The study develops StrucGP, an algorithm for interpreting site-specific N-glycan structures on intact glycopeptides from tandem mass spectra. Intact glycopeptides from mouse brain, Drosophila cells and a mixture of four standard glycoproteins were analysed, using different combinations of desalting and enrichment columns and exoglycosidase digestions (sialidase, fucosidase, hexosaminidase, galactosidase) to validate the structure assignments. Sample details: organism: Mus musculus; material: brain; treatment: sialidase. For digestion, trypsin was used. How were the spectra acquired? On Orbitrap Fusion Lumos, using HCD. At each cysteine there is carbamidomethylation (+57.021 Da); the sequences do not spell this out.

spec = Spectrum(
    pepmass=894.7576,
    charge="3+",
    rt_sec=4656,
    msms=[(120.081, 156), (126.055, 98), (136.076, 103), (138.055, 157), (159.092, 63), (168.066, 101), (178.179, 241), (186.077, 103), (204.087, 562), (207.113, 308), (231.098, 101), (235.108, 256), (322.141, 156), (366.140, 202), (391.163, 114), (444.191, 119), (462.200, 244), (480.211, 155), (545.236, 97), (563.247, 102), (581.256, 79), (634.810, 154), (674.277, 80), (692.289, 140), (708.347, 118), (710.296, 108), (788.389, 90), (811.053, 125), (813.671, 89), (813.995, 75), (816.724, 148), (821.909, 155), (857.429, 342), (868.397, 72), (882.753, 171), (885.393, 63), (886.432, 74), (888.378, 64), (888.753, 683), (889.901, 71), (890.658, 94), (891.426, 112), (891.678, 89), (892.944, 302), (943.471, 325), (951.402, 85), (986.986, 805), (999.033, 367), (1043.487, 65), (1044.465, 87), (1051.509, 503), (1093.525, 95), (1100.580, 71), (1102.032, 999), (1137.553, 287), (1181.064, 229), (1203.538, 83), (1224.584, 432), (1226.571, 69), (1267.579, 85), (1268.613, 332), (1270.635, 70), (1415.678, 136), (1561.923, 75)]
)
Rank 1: SFSSATESTAANIFPVLEDHTSENK - 0.99
Formula: C115H176N30O44
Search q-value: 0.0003
Protein match: Reticulon-4 (Rtn4, Q99P72)
Residues: 446-470
Observed mass: 2681.251 Da
Cleavage: one end was not made by the enzyme
Ions assigned:
  120.081 F immonium
  207.113 a2
  231.098 internal TE
  235.108 b2
  322.141 b3
  391.163 b4-H2O
  462.200 b5-H2O
  480.211 b5
  563.247 b6-H2O
  581.256 b6
  634.810 y11²⁺
  692.289 b7-H2O
  708.347 y12²⁺
  710.296 b7
  816.724 y23³⁺
  821.909 y14²⁺
  857.429 y15²⁺
  888.753 p-H2O³⁺
  892.944 y16²⁺
  943.471 y17²⁺
  951.402 b10-H2O
  986.986 y18²⁺
  1051.509 y19²⁺
  1093.525 y20-NH3²⁺
  1102.032 y20²⁺
  1137.553 y21²⁺
  1181.064 y22²⁺
  1224.584 y23²⁺
  1267.579 b13
  1268.613 y11
  1415.678 y12